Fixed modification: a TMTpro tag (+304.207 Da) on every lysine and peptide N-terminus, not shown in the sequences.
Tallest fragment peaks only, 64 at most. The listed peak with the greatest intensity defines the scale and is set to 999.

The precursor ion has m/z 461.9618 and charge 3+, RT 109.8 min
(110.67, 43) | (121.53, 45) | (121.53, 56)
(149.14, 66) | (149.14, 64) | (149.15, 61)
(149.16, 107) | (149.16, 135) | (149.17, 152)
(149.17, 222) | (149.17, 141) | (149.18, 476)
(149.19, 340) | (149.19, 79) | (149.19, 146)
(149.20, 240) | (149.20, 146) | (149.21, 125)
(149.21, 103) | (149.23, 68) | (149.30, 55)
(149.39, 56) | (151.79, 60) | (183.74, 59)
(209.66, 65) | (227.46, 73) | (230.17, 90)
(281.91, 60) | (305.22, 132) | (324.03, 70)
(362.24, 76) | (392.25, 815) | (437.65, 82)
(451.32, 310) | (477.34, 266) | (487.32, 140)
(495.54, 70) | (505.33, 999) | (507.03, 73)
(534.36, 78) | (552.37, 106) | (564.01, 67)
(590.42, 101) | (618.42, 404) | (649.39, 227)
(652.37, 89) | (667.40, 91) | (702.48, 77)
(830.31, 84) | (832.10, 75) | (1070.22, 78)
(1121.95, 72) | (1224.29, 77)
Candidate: SIIVDTK 98%
Elemental formula: C50[13C]14H112N10[15N]4O18; Backbone bonds with an ion: 6 of 6; From protein: Prolow-density lipoprotein receptor-related protein 1 (Lrp1, Q91ZX7); Position in protein: 3182-3188; Neutral mass: 1382.864 Da
Fragment assignments: 505.33 = b2, 392.25 = b1, 618.42 = b3, 451.32 = y1, 477.34 = a2, 649.39 = y3-H2O, 487.32 = b2-H2O, 305.22 = whole tag, 552.37 = y2, 590.42 = a3, 667.40 = y3, 534.36 = y2-H2O

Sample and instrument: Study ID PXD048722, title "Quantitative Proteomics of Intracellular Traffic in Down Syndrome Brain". Sample source (organism): Mus musculus. Recorded for this sample: strain: Ts65Dn x B6C3F1 offspring; material: cerebral cortex synaptic fraction; extract: Triton-insoluble synaptic fraction. The protease here was trypsin. MS used: Orbitrap Fusion.